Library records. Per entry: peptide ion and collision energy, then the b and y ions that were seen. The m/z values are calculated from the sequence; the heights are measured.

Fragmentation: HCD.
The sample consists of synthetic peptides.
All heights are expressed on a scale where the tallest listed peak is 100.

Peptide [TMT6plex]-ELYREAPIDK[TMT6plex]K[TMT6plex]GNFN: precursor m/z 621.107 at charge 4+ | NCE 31
(133.061,5) [y(1)+]
(359.213,13) [b(1)+]
(396.234,40) [b(4)++]
(460.756,22) [b(5)++]
(472.297,13) [b(2)+]
(496.274,16) [b(6)++]
(497.629,21) [y(9)+++]
(583.358,100) [y(6)++]
(601.343,6) [b(8)++]
(616.356,13) [y(12)+++]
(635.360,16) [b(3)+]
(640.872,12) [y(7)++]
(658.856,92) [b(9)++]
(697.414,12) [y(8)++]
(708.405,20) [y(14)+++]
(745.940,72) [y(9)++]
(781.459,18) [y(10)++]
(837.485,8) [b(10)++]
(845.980,15) [y(11)++]

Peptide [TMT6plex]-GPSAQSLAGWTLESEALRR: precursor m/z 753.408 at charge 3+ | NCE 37
(175.119,100) [y(1)+]
(258.174,41) [y(4)++]
(287.192,27) [b(1)+]
(322.696,4) [y(5)++]
(331.220,6) [y(2)+]
(366.212,60) [y(6)++]
(430.733,9) [y(7)++]
(444.304,3) [y(3)+]
(471.276,29) [b(3)+]
(487.275,11) [y(8)++]
(515.341,12) [y(4)+]
(537.799,17) [y(9)++]
(542.314,42) [b(4)+]
(630.838,10) [y(10)++]
(659.349,17) [y(11)++]
(670.372,39) [b(5)+]
(694.868,10) [y(12)++]
(731.416,20) [y(6)+]
(751.410,5) [y(13)++]
(757.404,72) [b(6)+]
(794.926,7) [y(14)++]
(858.955,6) [y(15)++]
(860.458,14) [y(7)+]
(870.488,33) [b(7)+]
(894.474,4) [y(16)++]
(937.990,4) [y(17)++]
(941.525,33) [b(8)+]
(973.543,8) [y(8)+]
(986.516,20) [y(18)++]
(998.547,57) [b(9)+]
(1042.552,27) [b(18)++]
(1074.590,10) [y(9)+]
(1184.626,7) [b(10)+]
(1317.691,6) [y(11)+]
(1527.800,4) [b(13)+]

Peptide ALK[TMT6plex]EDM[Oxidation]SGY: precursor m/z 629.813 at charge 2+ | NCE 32
(182.081,51) [y(1)+]
(185.128,14) [b(2)+]
(239.103,24) [y(2)+]
(326.135,20) [y(3)+]
(393.732,10) [b(5)++]
(467.249,7) [b(6)++]
(473.170,7) [y(4)+]
(539.276,5) [b(8)++]
(542.386,67) [b(3)+]
(671.429,49) [b(4)+]
(786.456,100) [b(5)+]
(933.491,33) [b(6)+]
(1074.497,18) [y(7)+]
(1077.545,6) [b(8)+]

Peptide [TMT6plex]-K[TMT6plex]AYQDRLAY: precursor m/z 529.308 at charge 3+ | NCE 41
(182.081,28) [y(1)+]
(253.118,10) [y(2)+]
(294.218,15) [b(1)++]
(329.736,20) [b(2)++]
(411.268,34) [b(3)++]
(475.297,100) [b(4)++]
(522.303,45) [y(4)+]
(532.811,85) [b(5)++]
(587.428,5) [b(1)+]
(610.861,6) [b(6)++]
(637.330,6) [y(5)+]
(658.465,2) [b(2)+]
(667.403,3) [b(7)++]
(765.389,11) [y(6)+]
(821.529,2) [b(3)+]
(928.452,7) [y(7)+]
(949.587,1) [b(4)+]
(999.489,13) [y(8)+]
(1064.614,7) [b(5)+]

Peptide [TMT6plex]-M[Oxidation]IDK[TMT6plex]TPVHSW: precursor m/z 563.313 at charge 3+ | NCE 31
(205.097,13) [y(1)+]
(292.129,31) [y(2)+]
(377.206,2) [b(1)+]
(429.188,19) [y(3)+]
(481.791,4) [b(4)++]
(490.290,2) [b(2)+]
(532.315,24) [b(5)++]
(542.311,86) [y(7)++]
(580.841,3) [b(6)++]
(605.317,6) [b(3)+]
(625.309,4) [y(5)+]
(630.375,100) [b(7)++]
(698.905,14) [b(8)++]
(742.421,2) [b(9)++]

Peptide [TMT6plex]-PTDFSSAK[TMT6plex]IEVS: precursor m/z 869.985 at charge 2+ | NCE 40
(428.271,13) [b(2)+]
(543.298,100) [b(3)+]
(646.866,44) [b(8)++]
(690.366,17) [b(4)+]
(703.408,17) [b(9)++]
(767.930,35) [b(10)++]
(777.398,14) [b(5)+]
(804.503,11) [y(5)+]
(817.464,4) [b(11)++]
(864.430,18) [b(6)+]
(875.540,6) [y(6)+]
(935.467,15) [b(7)+]
(962.572,6) [y(7)+]
(1049.604,6) [y(8)+]
(1196.672,9) [y(9)+]
(1311.699,2) [y(10)+]